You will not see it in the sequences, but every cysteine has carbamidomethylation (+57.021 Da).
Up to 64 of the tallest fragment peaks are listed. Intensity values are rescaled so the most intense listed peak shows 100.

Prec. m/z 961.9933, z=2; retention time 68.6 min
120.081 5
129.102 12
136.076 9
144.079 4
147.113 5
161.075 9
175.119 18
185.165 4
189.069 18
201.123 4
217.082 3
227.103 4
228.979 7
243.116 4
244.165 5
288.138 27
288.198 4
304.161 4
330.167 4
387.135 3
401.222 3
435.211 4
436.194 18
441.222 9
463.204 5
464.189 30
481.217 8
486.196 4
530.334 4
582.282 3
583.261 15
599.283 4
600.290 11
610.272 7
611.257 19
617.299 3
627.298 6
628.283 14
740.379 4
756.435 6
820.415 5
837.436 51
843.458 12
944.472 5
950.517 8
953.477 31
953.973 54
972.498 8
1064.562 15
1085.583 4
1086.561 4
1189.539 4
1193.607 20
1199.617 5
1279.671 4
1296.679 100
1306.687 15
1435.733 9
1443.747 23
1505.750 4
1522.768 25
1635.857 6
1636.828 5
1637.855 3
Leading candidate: no confident match
Precursor neutral mass: 1921.972 Da

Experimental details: The sample: organism: Metallosphaera javensis and Candidatus Micrarchaeota ARM-1; material: whole cells; treatment: co-culture with symbiont ARM-1. The proteins underwent trypsin digestion. Data were collected with HCD fragmentation on Orbitrap Exploris 480.